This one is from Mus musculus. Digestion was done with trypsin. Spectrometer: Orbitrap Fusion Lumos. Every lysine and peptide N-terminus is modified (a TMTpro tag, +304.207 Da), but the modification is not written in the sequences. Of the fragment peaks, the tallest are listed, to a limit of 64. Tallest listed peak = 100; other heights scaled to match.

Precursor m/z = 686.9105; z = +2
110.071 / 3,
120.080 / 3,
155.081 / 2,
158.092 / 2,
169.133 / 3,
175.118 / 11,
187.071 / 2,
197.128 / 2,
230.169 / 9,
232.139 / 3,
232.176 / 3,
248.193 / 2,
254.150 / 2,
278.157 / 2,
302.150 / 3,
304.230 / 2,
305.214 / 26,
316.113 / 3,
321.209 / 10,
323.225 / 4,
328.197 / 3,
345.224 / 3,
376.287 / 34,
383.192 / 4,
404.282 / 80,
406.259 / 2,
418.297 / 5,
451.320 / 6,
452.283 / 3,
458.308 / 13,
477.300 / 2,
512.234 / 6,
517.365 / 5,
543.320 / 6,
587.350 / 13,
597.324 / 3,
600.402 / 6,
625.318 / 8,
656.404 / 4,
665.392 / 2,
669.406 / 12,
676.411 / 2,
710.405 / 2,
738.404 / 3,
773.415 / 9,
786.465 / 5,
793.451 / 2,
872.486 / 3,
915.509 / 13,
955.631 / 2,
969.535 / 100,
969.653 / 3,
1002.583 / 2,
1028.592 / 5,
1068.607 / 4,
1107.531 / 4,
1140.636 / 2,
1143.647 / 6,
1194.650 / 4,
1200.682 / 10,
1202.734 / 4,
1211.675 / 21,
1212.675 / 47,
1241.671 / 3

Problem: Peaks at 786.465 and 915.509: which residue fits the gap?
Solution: The gap equals 129.044 and corresponds to glutamate (E), which has a residue mass of 129.043.

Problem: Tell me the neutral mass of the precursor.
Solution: With 1.00728 as the proton mass, (m/z − 1.00728) × 2 = 1371.806 Da.

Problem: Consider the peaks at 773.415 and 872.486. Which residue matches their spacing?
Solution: Observed 99.071, residue mass 99.068, matched to valine (V).

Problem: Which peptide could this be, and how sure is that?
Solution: VPVGEELLGR (99%)

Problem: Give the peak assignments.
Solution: 969.535 is y9, 404.282 is b1, 376.287 is a1, 305.214 is whole tag, 587.350 is y5, 458.308 is y4, 915.509 is b6, 175.118 is y1, 773.415 is y7, 625.318 is PVGEEL internal, 600.402 is b3, 512.234 is PVGEE internal, 1028.592 is b7, 786.465 is b5, 383.192 is PVGE internal, 169.133 is PV-CO internal, 232.139 is y2, 328.197 is y3-NH3, 316.113 is GEE internal, 872.486 is y8, 345.224 is y3, 158.092 is y1-NH3, 197.128 is PV internal, 187.071 is GE internal, 254.150 is PVG internal

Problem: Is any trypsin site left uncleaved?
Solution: There are none.

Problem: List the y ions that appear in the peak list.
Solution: y1, y2, y3, y4, y5, y7, y8 and y9.